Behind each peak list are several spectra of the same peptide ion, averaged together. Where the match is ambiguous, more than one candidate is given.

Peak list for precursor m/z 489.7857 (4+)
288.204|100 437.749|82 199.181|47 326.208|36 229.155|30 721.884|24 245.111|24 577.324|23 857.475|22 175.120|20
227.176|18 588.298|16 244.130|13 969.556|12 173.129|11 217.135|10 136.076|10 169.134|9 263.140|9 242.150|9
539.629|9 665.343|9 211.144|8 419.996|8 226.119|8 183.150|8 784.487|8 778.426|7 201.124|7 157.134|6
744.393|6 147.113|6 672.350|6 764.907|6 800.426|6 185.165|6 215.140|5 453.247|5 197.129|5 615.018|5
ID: LLLAGVMLRDPARFDLR
Match probability: 0.90
PTMs: none
Chemical formula: C88H150N26O22S
Share of listed intensity explained: 49%
Bonds covered: 6 of 16
Species: Escherichia coli
Order taken from the database: A4-D10, P11-D15
Fragment ions: 288.204: y2, 437.749: y7^2+, 199.181: a2, 577.324: y15^3+, 175.120: y1, 227.176: b2, 242.150: internal LAG, 539.629: y14^3+, 764.907: y13-NH3^2+, 800.426: y14-NH3^2+, 615.018: y16^3+

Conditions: Organism: Escherichia coli. Fragmentation was done with HCD.